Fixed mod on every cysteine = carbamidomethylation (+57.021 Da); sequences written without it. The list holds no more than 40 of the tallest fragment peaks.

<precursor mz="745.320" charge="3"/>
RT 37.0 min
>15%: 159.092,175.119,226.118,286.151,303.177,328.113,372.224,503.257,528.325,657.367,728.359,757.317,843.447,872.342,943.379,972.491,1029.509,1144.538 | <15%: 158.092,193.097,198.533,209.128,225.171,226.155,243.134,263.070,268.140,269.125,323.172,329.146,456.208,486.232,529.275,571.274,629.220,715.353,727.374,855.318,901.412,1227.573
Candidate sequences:
1. KPDDWDDAM[Oxidation]DGEWERPQK	99%
Modifications: oxidation on M9; Chemical formula: C95H136N26O35S; Bonds covered: 12 of 17; Measured neutral mass: 2232.938 Da; Stretches of unproven order: K1-P2, W5-D6, P16-K18
What each peak is: 372.224 = y3; 528.325 = y4; 657.367 = y5; 843.447 = y6; 972.491 = y7; 1029.509 = y8; 1144.538 = y9; 226.155 = b2; 456.208 = b4; 757.317 = b6; 872.342 = b7; 943.379 = b8; 1227.573 = y10-CH4SO; 209.128 = b2-NH3; 323.172 = b3-H2O; 855.318 = b7-NH3; 226.118 = internal PQ; 263.070 = internal M[Oxidation]D; 268.140 = internal ER-H2O; 286.151 = internal ER; 328.113 = internal PDD; 629.220 = internal PDDWD; 159.092 = W immonium

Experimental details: Species of origin: Schistosoma mansoni. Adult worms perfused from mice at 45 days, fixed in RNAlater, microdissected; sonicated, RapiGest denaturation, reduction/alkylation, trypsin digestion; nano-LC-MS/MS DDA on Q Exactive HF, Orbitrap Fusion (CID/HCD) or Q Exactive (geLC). Experimental condition: material: esophageal fragment; time: adult, 45 days after mouse infection. The digestion used trypsin.